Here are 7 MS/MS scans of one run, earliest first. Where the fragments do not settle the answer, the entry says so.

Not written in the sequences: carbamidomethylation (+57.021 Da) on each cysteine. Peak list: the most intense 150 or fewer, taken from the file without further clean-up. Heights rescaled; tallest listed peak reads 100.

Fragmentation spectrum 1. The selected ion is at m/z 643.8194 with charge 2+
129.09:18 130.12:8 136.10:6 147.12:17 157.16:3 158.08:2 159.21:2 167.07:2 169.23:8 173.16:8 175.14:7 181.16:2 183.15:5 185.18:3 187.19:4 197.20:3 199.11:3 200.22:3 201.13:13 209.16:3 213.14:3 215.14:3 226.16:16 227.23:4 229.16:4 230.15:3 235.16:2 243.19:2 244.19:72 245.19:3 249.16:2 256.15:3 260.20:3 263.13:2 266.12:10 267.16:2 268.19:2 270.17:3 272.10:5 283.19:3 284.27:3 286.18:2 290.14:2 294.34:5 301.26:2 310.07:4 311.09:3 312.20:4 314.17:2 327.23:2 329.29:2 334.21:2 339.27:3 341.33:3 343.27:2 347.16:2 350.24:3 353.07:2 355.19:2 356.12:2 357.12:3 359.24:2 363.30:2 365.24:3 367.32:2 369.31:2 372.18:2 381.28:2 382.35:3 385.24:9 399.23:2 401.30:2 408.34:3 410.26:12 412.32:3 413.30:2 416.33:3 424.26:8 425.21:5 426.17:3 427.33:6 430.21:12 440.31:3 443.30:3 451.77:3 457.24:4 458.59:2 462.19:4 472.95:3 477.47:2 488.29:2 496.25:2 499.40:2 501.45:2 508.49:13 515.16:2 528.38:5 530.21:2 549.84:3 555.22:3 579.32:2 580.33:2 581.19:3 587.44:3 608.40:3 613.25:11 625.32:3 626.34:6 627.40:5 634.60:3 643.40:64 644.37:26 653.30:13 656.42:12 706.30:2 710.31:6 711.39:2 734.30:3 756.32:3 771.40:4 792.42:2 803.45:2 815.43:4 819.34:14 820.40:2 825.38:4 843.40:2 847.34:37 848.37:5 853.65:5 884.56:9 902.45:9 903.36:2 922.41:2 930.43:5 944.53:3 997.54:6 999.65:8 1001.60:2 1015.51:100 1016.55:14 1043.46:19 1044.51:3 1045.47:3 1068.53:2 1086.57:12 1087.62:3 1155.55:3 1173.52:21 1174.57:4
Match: ISSDLDGHPVPK with a sodium ion in place of a proton (+21.982 Da) (unlocalised)
Chance of being right: 90%
Protein: Transketolase (TKT, P29401)
Position in protein: 103-114
What each peak is:
129.09: y1-H2O
147.12: y1
173.16: a2
183.15: b2-H2O
201.13: b2
226.16: y2-H2O
244.19: y2
260.20: a3
270.17: b3-H2O
343.27: y3
385.24: b4-H2O
424.26: b8 2+
440.31: y4
488.29: a5
653.30: b6
710.31: b7
711.39: b7 13C
771.40: y7
819.34: a8
847.34: b8
848.37: b8 13C
884.56: y8
999.65: y9
1015.51: a10
1043.46: b10
1044.51: b10 13C
1068.53: y10-H2O
1086.57: y10
1087.62: y10 13C
1155.55: y11-H2O
1173.52: y11
1174.57: y11 13C

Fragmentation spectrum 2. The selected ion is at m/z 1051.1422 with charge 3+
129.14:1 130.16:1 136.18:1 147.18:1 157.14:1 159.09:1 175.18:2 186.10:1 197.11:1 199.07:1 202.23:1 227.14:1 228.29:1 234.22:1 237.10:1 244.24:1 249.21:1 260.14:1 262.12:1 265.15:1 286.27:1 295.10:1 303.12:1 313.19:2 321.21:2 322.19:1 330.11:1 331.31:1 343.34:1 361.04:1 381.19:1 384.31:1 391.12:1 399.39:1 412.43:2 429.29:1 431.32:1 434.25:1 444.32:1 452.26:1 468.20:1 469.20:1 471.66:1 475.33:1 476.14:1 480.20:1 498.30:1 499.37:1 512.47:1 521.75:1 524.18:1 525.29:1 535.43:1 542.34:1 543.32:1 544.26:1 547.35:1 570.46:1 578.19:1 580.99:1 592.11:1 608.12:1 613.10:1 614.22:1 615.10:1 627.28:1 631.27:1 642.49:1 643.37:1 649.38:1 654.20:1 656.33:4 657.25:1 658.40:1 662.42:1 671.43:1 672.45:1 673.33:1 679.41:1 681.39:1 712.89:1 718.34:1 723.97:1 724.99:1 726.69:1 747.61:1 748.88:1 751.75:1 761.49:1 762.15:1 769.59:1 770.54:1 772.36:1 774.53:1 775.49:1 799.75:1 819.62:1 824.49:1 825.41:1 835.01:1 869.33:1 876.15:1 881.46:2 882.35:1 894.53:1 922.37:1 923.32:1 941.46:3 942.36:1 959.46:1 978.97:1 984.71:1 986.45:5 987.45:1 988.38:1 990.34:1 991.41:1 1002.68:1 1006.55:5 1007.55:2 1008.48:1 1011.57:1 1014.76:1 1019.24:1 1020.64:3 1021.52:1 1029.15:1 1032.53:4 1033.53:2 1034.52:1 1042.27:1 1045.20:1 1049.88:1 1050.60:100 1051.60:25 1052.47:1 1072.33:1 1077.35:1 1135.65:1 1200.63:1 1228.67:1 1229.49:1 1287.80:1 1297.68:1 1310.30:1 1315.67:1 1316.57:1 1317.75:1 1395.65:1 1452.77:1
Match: SRHPSSSSDTWSHSQSSDTIVSDGSTLSSK via the M+1 peak
Chance of being right: 99%
Calculated mass: 3149.4134 Da
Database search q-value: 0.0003
Protein: NHS-like protein 3 (NHSL3, Q9P206)
Position in protein: 347-376
Stretches of unproven order: S1-R2, P4-D9, W11-S12, H13-S14, Q15-D18, T19-V21, S22-D23, G24-S25
What each peak is:
129.14: y1-H2O
147.18: y1
159.09: immonium W
227.14: b2-NH3
234.22: y2
244.24: b2
321.21: y3
381.19: b3
434.25: y4
521.75: b10 2+
535.43: y5
679.41: y7
770.54: b14 2+
881.46: y9
882.35: y9 13C
941.46: b9
942.36: b9 13C
978.97: b18 2+
1020.64: b19-H2O 2+
1135.65: b21 2+
1315.67: b12

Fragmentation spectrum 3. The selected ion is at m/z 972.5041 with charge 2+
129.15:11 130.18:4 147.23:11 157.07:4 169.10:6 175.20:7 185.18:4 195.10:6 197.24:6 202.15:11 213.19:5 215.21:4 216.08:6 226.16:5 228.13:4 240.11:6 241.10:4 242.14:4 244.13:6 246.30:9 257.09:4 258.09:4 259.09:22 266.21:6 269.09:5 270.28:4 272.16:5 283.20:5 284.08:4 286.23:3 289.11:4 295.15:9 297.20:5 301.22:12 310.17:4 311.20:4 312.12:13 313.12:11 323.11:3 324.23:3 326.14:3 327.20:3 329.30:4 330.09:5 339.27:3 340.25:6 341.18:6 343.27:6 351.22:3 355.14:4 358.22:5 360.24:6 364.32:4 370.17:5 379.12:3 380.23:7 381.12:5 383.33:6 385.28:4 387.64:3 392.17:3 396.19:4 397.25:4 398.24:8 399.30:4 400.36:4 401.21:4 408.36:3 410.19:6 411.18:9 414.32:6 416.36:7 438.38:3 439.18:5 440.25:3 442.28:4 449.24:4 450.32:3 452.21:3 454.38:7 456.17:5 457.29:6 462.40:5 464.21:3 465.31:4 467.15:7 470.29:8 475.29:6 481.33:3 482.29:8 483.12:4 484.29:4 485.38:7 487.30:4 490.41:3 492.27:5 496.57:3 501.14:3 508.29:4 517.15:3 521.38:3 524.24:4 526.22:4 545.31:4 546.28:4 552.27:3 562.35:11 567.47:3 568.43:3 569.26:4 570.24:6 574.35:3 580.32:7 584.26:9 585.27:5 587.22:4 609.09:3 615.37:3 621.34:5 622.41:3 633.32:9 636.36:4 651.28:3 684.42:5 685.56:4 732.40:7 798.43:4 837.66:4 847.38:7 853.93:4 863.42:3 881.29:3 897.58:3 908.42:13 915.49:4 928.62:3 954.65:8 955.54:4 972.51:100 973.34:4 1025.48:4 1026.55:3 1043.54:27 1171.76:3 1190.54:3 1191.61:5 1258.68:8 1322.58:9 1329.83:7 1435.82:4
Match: SNGVGSLASKPVDVASDNVK
Chance of being right: 99%
Calculated mass: 1942.9960 Da
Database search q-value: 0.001
Protein: Trimeric intracellular cation channel type B (TMEM38B, Q9NVV0)
Position in protein: 264-283
Stretches of unproven order: S1-N2, G5-L7, P11-V12
What each peak is:
129.15: y1-H2O
147.23: y1
185.18: b2-NH3
202.15: b2
242.14: b3-NH3
246.30: y2
259.09: b3
340.25: b4-H2O
358.22: b4
360.24: y3
398.24: b5-NH3
475.29: y4
484.29: b6-H2O
485.38: b6-NH3
562.35: y5
615.37: b7
633.32: y6
732.40: y7
847.38: y8
1043.54: y10
1171.76: y11
1258.68: y12
1329.83: y13

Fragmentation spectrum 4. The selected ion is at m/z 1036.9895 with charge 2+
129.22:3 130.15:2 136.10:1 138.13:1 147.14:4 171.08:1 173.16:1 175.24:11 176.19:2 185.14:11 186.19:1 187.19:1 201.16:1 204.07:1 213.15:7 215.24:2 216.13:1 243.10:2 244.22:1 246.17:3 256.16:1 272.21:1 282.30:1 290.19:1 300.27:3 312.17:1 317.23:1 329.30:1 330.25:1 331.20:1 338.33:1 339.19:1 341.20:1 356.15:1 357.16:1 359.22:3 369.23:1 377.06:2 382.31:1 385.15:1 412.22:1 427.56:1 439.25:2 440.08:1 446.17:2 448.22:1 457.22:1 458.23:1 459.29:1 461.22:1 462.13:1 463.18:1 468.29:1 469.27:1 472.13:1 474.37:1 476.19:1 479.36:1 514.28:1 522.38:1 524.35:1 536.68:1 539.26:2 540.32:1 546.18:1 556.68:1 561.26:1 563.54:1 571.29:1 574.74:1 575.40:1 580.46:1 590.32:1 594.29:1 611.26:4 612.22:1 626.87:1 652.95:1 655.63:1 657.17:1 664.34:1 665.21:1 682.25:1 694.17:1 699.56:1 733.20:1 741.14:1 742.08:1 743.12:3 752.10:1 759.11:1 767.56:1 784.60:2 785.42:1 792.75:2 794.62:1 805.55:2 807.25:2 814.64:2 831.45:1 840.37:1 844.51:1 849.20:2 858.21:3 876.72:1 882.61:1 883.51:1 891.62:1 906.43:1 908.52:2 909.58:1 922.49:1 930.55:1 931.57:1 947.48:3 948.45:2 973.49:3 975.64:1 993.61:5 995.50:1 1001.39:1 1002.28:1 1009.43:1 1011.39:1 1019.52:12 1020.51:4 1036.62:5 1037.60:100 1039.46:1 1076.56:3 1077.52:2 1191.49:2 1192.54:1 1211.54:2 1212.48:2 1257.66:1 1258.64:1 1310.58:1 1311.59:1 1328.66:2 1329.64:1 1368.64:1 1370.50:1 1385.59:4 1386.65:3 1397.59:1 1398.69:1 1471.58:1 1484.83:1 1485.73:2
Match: no reliable match

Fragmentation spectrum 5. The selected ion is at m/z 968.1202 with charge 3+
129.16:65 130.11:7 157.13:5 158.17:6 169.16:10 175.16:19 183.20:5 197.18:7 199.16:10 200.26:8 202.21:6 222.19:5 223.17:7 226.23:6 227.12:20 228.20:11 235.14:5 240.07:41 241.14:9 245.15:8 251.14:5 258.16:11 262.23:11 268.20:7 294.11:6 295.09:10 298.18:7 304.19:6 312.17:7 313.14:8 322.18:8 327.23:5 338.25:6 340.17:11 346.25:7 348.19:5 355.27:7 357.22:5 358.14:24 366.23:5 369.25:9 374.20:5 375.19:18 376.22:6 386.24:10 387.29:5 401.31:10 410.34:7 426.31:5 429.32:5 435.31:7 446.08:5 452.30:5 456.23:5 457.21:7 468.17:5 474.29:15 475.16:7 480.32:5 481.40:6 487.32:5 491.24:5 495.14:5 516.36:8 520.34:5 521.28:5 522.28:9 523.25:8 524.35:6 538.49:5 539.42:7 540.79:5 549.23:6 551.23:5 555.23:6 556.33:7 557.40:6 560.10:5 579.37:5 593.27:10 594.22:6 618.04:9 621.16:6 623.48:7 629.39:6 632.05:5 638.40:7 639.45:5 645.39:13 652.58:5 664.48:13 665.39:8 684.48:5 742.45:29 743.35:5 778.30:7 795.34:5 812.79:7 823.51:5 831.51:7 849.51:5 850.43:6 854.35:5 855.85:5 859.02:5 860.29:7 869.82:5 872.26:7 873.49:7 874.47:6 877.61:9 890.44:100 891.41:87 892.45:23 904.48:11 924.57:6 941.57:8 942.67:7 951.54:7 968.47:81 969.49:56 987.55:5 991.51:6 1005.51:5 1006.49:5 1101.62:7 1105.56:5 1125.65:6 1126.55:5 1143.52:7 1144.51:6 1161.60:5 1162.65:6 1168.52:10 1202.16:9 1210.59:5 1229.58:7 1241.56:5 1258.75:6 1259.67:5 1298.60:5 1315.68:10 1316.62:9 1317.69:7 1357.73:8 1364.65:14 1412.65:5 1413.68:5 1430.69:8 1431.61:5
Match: unknown

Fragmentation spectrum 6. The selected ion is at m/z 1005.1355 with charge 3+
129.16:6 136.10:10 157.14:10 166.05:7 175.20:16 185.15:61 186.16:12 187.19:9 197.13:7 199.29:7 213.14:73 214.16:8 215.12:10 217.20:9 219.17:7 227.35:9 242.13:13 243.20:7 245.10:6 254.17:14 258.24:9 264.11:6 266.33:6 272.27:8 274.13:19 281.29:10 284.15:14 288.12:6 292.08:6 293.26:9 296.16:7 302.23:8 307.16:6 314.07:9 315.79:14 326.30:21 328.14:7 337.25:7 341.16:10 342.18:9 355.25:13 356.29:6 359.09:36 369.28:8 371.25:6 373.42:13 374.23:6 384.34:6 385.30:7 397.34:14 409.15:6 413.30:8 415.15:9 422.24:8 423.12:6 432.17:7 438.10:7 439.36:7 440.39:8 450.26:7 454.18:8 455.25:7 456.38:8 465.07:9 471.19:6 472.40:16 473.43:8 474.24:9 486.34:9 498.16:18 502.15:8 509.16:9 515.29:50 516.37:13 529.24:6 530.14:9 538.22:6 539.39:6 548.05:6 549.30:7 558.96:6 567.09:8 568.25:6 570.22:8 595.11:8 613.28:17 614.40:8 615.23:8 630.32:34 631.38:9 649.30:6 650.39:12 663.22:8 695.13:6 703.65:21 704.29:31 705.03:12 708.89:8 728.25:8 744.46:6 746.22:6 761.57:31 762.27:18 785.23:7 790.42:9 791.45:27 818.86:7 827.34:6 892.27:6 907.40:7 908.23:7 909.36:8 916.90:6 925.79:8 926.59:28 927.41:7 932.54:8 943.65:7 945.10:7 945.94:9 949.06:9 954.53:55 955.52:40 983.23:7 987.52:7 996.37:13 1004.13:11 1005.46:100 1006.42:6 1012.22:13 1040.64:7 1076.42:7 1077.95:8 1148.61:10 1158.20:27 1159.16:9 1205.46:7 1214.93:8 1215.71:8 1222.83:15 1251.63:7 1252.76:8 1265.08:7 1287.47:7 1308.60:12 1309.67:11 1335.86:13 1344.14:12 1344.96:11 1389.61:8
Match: LVIASTLYEDGTLDDGEYNPTDDRPSR via the M+1 peak
Chance of being right: 90%
Calculated mass: 3011.3996 Da
Protein: DNA-directed RNA polymerases I, II, and III subunit RPABC3 (POLR2H, P52434)
Position in protein: 58-84
Stretches of unproven order: L1-V2, T6-L7, G11-L13, G16-N19, P20-D22, P25-S26
What each peak is:
136.10: immonium Y
175.20: y1
185.15: a2
213.14: b2
245.10: y2-NH3
326.30: b3
359.09: y3
397.34: b4
515.29: y4
516.37: y4 13C
630.32: y5
631.38: y5 13C
704.29: y12 2+
761.57: y13 2+
818.86: y14 2+
943.65: y8
954.53: y17 2+
1012.22: y18 2+
1076.42: y19 2+
1158.20: y20 2+
1265.08: y22 2+
1308.60: y23 2+
1344.14: y24 2+

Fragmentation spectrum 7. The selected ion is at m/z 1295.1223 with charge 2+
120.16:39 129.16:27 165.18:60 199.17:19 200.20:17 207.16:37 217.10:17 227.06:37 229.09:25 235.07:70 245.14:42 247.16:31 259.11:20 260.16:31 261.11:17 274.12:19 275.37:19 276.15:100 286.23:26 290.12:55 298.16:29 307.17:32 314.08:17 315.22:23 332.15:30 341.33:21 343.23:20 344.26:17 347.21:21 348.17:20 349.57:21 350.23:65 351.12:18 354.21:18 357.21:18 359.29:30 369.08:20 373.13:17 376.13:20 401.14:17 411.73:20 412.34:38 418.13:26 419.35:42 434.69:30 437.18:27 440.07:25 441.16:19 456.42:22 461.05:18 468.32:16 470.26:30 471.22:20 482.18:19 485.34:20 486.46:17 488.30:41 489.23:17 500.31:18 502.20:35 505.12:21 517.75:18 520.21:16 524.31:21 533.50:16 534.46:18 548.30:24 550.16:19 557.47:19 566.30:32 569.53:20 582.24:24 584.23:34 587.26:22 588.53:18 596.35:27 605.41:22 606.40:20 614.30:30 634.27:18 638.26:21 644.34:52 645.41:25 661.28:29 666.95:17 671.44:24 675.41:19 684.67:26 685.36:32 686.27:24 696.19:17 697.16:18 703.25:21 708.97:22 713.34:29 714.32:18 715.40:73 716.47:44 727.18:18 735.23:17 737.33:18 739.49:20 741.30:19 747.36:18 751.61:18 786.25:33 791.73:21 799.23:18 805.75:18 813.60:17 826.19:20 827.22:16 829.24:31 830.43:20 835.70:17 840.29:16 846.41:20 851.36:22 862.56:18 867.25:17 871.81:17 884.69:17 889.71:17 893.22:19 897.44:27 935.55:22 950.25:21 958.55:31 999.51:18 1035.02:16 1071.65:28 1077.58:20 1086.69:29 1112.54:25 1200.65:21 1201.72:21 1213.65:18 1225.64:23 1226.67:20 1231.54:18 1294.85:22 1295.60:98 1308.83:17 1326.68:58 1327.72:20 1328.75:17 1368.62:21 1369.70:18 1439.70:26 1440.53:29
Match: AAFQPEANPSHLTLNTALVESEDL with a sodium ion in place of a proton (+21.982 Da); the site is not settled
Chance of being right: 90%
Protein: Palladin (PALLD, Q8WX93)
Position in protein: 1360-1383
What each peak is:
120.16: immonium F
247.16: y2
290.12: b3
401.14: b4-NH3
485.34: y4
614.30: y5
644.34: b6
645.41: b6 13C
713.34: y6
715.40: b7
716.47: b7 13C
897.44: y8
1086.69: y20 2+
1112.54: y10
1225.64: y11
1226.67: y11 13C
1326.68: y12
1327.72: y12 13C
1439.70: y13
1440.53: y13 13C

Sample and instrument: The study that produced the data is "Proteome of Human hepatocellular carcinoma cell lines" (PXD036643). Sampled organism(s): Homo sapiens. Experimental condition: run type: fraction series; strain: HCCLM3; material: cultured cells; health: hepatocellular carcinoma; medium: DMEM with 10% fetal bovine serum; extract: whole-cell lysate tryptic peptides, high-pH reversed-phase fractionated; fraction: 3. Enzyme: trypsin. MS2 spectra: HCD, acquired on Q Exactive HF. Expect fragment mass errors of up to 0.5 m/z.